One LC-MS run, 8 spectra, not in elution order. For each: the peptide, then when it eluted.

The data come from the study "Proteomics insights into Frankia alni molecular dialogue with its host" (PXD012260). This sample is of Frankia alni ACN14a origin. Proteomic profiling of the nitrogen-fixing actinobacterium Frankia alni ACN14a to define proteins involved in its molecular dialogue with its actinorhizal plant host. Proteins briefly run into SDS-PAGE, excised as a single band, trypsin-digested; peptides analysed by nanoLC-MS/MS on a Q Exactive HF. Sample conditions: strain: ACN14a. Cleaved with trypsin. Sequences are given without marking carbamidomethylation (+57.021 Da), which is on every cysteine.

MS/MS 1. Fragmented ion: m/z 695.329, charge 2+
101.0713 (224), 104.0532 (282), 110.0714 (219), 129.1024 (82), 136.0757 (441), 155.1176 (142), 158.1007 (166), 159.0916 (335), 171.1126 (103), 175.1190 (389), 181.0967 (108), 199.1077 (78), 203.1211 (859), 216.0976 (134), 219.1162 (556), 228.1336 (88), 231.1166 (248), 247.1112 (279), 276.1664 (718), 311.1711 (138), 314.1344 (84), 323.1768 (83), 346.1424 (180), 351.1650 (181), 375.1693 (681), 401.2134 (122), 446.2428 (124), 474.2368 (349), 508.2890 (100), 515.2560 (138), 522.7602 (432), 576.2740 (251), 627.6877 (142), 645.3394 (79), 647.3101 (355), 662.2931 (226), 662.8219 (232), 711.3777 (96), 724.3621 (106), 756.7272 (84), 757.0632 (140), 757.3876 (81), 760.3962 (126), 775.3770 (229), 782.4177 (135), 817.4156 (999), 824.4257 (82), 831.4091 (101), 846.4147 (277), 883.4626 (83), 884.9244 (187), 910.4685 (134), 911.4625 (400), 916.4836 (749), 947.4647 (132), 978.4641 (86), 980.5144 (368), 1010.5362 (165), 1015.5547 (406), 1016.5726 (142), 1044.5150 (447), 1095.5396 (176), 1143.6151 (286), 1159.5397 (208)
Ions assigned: 175.1190 (y1+ +R), 401.2134 (y3+ +PE), 515.2560 (y4+ +N), 662.2931 (y5+ +M(ox)), 775.3770 (y6+ +L), 846.4147 (y7+ +A), 947.4647 (y8+ +T), 474.2368 (y8++), 1044.5150 (y9+ +P), 522.7602 (y9++), 1159.5397 (y10+ +D), 231.1166 (b2+ +MV), 346.1424 (b3+ +D), 711.3777 (y6-CH4SO+), 782.4177 (y7-CH4SO+), 883.4626 (y8-CH4SO+), 980.5144 (y9-CH4SO+), 1095.5396 (y10-CH4SO+), 203.1211 (a2+), 314.1344 (DPT internal), 375.1693 (LM(ox)N internal), 104.0532 (imm(M))
Assignment: MVDPTALM(ox)NPER
Posterior probability: 99%
Not ruled out: none
RT (min): 36.8

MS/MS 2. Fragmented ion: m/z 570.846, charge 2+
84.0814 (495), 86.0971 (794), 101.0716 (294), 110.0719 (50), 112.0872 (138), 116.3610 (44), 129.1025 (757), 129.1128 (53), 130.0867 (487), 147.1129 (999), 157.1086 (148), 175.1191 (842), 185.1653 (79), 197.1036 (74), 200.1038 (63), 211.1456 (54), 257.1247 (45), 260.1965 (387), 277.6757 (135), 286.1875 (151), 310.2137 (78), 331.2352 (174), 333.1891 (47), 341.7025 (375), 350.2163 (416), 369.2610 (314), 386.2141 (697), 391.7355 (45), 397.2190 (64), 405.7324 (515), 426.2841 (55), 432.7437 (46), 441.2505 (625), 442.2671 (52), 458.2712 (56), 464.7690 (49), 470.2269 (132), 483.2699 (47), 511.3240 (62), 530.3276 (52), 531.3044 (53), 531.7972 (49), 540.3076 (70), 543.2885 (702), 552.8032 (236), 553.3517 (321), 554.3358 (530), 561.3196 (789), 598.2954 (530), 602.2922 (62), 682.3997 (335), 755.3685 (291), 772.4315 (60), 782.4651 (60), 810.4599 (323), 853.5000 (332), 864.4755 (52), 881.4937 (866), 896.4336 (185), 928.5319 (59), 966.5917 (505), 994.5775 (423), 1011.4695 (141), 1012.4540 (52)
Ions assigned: 147.1129 (y1+ +K), 260.1965 (y2+ +I), 331.2352 (y3+ +A), 772.4315 (y7+), 369.2610 (b3+ +RVI), 426.2841 (b4+ +G), 554.3358 (b5+ +Q), 277.6757 (b5++), 682.3997 (b6+ +Q), 341.7025 (b6++), 810.4599 (b7+ +Q), 405.7324 (b7++), 881.4937 (b8+ +A), 441.2505 (b8++), 994.5775 (b9+ +I), 129.1025 (y1-H2O+), 130.0867 (y1-NH3+), 442.2671 (y4-NH3+), 333.1891 (b6-NH3++), 397.2190 (b7-NH3++), 864.4755 (b8-NH3+), 432.7437 (b8-NH3++), 129.1128 (a1+), 782.4651 (a7+), 853.5000 (a8+), 200.1038 (QA internal), 257.1247 (QQ internal), 84.0814 (imm(K-NH3)), 86.0971 (imm(L/I)), 101.0716 (imm(Q)), 112.0872 (imm(R-NH3))
Assignment: RVIGQQQAIK
Posterior probability: 99%
Not ruled out: none
RT (min): 13.4

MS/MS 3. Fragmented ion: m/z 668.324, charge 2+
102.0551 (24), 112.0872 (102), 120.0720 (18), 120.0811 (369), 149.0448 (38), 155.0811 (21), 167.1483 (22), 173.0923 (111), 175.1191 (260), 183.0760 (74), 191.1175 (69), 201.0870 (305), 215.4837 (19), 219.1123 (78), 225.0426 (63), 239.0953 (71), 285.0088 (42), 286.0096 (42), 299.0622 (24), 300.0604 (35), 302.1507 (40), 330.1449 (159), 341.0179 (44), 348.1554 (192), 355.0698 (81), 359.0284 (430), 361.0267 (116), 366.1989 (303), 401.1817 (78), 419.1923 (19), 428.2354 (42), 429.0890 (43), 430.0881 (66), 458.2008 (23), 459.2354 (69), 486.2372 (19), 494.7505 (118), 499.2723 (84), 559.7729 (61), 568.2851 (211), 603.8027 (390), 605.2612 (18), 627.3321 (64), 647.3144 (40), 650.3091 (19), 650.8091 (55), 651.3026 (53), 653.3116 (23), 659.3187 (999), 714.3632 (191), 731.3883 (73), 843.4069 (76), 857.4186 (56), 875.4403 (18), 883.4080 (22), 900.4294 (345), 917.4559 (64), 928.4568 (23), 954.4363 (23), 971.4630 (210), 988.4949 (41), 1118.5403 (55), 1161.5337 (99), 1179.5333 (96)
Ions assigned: 175.1191 (y1+ +R), 731.3883 (y6+), 366.1989 (y6++), 917.4559 (y8+ +GE), 459.2354 (y8++), 988.4949 (y9+ +A), 494.7505 (y9++), 568.2851 (y10++ +F), 603.8027 (y11++ +A), 201.0870 (b2+ +EA), 348.1554 (b3+ +F), 419.1923 (b4+ +A), 605.2612 (b6+ +GE), 1161.5337 (b11+), 428.2354 (y3-NH3+), 499.2723 (y4-NH3+), 627.3321 (y5-NH3+), 714.3632 (y6-NH3+), 843.4069 (y7-NH3+), 900.4294 (y8-NH3+), 971.4630 (y9-NH3+), 486.2372 (y9-NH3++), 1118.5403 (y10-NH3+), 559.7729 (y10-NH3++), 183.0760 (b2-H2O+), 330.1449 (b3-H2O+), 401.1817 (b4-H2O+), 458.2008 (b5-H2O+), 102.0551 (a1+), 173.0923 (a2+), 659.3187 (prec-H2O++), 191.1175 (AF-CO internal), 219.1123 (AF internal), 112.0872 (imm(R-NH3)), 120.0811 (imm(F))
Assignment: EAFAGESQANRR
Posterior probability: 99%
Not ruled out: none
RT (min): 12.8

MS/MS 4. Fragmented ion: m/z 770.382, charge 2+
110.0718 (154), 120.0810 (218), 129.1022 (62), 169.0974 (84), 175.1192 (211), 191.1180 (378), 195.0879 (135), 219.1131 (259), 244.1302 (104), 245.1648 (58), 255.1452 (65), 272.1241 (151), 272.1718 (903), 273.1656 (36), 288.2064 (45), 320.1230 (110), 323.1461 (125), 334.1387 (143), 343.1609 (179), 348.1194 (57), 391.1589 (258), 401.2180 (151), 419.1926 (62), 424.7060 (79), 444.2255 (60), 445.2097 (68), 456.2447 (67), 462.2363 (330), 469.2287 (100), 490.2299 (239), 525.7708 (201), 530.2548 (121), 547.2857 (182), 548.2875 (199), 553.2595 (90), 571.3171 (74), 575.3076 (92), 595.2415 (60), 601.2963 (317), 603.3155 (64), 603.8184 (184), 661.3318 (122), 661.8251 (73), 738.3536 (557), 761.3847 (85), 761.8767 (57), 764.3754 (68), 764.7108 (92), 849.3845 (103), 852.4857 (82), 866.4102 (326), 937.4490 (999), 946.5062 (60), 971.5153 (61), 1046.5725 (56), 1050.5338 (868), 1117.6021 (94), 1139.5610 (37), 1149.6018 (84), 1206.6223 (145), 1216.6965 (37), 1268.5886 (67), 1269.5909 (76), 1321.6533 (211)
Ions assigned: 175.1192 (y1+ +R), 272.1718 (y2+ +P), 401.2180 (y3+ +E), 530.2548 (y4+ +E), 601.2963 (y5+ +A), 738.3536 (y6+ +H), 866.4102 (y7+ +Q), 937.4490 (y8+ +A), 469.2287 (y8++), 1050.5338 (y9+ +I), 525.7708 (y9++), 1149.6018 (y10+ +V), 575.3076 (y10++), 1206.6223 (y11+ +G), 603.8184 (y11++), 1321.6533 (y12+ +D), 661.3318 (y12++), 219.1131 (b2+ +AF), 334.1387 (b3+ +D), 391.1589 (b4+ +G), 490.2299 (b5+ +V), 603.3155 (b6+ +I), 1139.5610 (b11+), 1268.5886 (b12+ +E), 255.1452 (y2-NH3+), 849.3845 (y7-NH3+), 424.7060 (y7-H2O++), 191.1180 (a2+), 462.2363 (a5+), 761.3847 (prec-H2O++), 761.8767 (prec-NH3++), 272.1241 (DGV internal), 320.1230 (FDG internal), 419.1926 (FDGV internal), 110.0718 (imm(H)), 120.0810 (imm(F)), 1269.5909 (b12+ isotope)
Assignment: AFDGVIAQHAEEPR
Posterior probability: 99%
Not ruled out: none
RT (min): 30.8

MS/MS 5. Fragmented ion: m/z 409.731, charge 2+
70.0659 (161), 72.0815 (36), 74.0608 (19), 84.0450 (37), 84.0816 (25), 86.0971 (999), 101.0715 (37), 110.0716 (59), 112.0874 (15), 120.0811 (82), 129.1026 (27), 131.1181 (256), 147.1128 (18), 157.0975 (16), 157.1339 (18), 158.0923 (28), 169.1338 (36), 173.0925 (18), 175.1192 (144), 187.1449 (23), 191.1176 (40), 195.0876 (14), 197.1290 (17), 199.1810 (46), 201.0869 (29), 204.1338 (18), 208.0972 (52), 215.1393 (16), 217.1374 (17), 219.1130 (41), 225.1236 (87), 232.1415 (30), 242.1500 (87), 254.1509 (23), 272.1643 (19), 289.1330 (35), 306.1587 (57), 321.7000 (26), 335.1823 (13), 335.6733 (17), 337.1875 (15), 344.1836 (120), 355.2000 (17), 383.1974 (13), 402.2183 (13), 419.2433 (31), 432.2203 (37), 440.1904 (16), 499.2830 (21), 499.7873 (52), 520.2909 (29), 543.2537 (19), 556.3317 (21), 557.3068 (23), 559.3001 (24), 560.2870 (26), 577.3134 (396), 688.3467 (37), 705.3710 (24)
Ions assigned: 175.1192 (y1+ +R), 306.1587 (y2+ +M), 419.2433 (y3+ +L), 520.2909 (y4+ +T), 577.3134 (y5+ +G), 705.3710 (y6+ +Q), 242.1500 (b2+ +LQ), 158.0923 (y1-NH3+), 289.1330 (y2-NH3+), 402.2183 (y3-NH3+), 559.3001 (y5-H2O+), 560.2870 (y5-NH3+), 688.3467 (y6-NH3+), 344.1836 (y6-H2O++), 225.1236 (b2-NH3+), 187.1449 (TL-CO internal), 197.1290 (TL-H2O internal), 215.1393 (TL internal), 74.0608 (imm(T)), 84.0450 (imm(Q-NH3)), 86.0971 (imm(L/I)), 101.0715 (imm(Q)), 112.0874 (imm(R-NH3))
Assignment: LQGTLMR
Posterior probability: 99%
Not ruled out: none
RT (min): 25.0

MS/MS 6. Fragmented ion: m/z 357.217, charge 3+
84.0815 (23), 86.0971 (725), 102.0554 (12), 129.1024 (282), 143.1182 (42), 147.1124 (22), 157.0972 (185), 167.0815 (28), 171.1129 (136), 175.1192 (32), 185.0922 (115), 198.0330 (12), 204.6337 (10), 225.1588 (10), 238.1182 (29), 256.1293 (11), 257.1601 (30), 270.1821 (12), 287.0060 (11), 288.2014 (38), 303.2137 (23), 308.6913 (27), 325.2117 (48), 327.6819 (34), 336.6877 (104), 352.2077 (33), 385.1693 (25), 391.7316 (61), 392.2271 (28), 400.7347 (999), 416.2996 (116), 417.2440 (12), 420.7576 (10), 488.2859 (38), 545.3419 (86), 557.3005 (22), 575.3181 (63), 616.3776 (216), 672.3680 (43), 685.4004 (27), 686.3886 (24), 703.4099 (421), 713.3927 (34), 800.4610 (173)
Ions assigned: 147.1124 (y1+ +K), 303.2137 (y2+ +R), 416.2996 (y3+ +I), 545.3419 (y4+ +E), 616.3776 (y5+ +A), 308.6913 (y5++), 703.4099 (y6+ +S), 352.2077 (y6++), 800.4610 (y7+ +P), 400.7347 (y7++), 171.1129 (b2+ +LG), 270.1821 (b3+ +V), 129.1024 (y1-H2O+), 685.4004 (y6-H2O+), 686.3886 (y6-NH3+), 391.7316 (y7-H2O++), 392.2271 (y7-NH3++), 143.1182 (a2+), 157.0972 (GV internal), 167.0815 (PS-H2O internal), 185.0922 (PS internal), 238.1182 (PSA-H2O internal), 256.1293 (PSA internal), 385.1693 (PSAE internal), 84.0815 (imm(K-NH3)), 86.0971 (imm(L/I)), 102.0554 (imm(E))
Assignment: LGVPSAEIRK
Posterior probability: 99%
Not ruled out: none
RT (min): 24.9

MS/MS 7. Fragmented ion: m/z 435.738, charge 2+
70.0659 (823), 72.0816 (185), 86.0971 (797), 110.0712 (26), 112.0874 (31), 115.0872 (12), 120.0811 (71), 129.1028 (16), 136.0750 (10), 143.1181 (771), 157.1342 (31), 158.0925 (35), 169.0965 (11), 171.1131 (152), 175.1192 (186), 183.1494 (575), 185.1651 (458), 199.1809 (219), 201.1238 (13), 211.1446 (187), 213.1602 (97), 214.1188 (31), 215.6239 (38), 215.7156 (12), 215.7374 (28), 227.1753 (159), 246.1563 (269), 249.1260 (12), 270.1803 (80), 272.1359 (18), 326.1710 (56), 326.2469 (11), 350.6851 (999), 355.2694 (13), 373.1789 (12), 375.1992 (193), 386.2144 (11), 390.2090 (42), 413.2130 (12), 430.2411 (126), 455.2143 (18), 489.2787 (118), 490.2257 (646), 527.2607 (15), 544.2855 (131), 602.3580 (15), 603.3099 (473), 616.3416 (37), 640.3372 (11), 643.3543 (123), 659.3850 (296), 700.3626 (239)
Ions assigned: 175.1192 (y1+ +R), 246.1563 (y2+ +A), 375.1992 (y3+ +E), 490.2257 (y4+ +D), 603.3099 (y5+ +L), 700.3626 (y6+ +P), 350.6851 (y6++), 171.1131 (b2+ +GL), 158.0925 (y1-NH3+), 143.1181 (a2+), 183.1494 (LP-CO internal), 211.1446 (LP internal), 326.1710 (PLD internal), 455.2143 (PLDE internal), 70.0659 (imm(P)), 86.0971 (imm(L/I)), 112.0874 (imm(R-NH3))
Assignment: GLPLDEAR
Posterior probability: 99%
Not ruled out: none
Another precursor seems to contribute: LVGIVTNR, charge 2, m/z 436.27; its peaks: 213.1602 (b2+), 270.1803 (b3+), 390.2090 (y3+), 489.2787 (y4+), 602.3580 (y5+), 659.3850 (y6+)
RT (min): 30.6

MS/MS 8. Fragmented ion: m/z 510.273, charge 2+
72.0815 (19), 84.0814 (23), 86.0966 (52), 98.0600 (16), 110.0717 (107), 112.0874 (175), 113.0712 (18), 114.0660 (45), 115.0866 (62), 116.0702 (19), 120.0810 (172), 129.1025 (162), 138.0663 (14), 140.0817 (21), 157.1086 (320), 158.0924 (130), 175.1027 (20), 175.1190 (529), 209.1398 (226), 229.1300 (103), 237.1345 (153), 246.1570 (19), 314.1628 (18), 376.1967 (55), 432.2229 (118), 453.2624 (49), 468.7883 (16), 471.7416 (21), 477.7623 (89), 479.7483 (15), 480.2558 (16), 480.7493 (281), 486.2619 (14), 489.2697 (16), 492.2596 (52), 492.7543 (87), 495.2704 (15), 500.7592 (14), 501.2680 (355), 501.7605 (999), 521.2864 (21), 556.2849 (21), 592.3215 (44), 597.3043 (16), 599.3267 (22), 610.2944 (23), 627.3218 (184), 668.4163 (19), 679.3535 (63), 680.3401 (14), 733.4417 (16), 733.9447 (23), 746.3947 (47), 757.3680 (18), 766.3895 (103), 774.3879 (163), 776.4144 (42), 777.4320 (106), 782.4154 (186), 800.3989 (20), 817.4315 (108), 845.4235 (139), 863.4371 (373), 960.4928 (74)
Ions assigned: 175.1190 (y1+ +R), 246.1570 (y2+ +A), 521.2864 (y5+ +GAF), 592.3215 (y6+ +A), 679.3535 (y7+ +S), 766.3895 (y8+ +S), 863.4371 (y9+ +P), 432.2229 (y9++), 556.2849 (b6+), 627.3218 (b7+ +A), 314.1628 (b7++), 774.3879 (b8+ +F), 845.4235 (b9+ +A), 157.1086 (y1-H2O+), 158.0924 (y1-NH3+), 229.1300 (y2-NH3+), 376.1967 (y3-NH3+), 237.1345 (b2-NH3+), 610.2944 (b7-NH3+), 757.3680 (b8-NH3+), 599.3267 (a7+), 746.3947 (a8+), 817.4315 (a9+), 501.2680 (prec-H2O++), 501.7605 (prec-NH3++), 112.0874 (imm(R-NH3)), 120.0810 (imm(F))
Assignment: RPSSAGAFAR
Posterior probability: 99%
Not ruled out: none
RT (min): 12.1